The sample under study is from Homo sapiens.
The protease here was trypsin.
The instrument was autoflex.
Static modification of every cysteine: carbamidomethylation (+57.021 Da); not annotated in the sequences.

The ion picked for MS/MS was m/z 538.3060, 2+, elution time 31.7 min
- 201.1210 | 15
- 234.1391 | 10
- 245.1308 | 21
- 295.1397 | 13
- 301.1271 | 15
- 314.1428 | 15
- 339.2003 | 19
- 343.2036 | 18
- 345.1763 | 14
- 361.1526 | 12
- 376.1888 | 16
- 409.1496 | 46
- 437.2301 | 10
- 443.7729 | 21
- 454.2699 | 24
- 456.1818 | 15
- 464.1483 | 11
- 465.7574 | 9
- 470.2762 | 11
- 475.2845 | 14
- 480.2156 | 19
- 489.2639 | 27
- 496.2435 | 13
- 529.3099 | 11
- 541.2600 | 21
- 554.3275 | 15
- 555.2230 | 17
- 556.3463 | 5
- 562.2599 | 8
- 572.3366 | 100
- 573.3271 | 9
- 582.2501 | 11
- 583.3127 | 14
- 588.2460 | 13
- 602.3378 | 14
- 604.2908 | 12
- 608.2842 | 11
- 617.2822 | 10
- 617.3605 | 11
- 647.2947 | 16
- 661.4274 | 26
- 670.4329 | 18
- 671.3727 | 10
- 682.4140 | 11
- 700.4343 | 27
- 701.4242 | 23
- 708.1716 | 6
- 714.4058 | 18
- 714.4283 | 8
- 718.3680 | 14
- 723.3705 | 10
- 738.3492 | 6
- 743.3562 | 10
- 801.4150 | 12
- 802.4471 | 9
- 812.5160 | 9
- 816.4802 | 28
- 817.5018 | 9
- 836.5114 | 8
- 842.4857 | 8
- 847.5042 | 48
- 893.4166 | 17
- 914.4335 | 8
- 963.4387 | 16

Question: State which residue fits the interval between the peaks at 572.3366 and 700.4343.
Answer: The gap is 128.0977, which matches lysine (K), residue mass 128.0950.

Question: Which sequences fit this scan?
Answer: DLFKPIQSK
Posterior probability: 0.99

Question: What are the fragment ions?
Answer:
mz,ion
572.3366,y5
847.5042,y7
700.4343,y6
339.2003,internal PIQ
376.1888,b3
201.1210,a2
554.3275,y5-H2O
345.1763,y3-NH3
475.2845,y4
583.3127,b5-H2O
529.3099,parent-H2O^2
682.4140,y6-H2O
842.4857,b7
714.4283,b6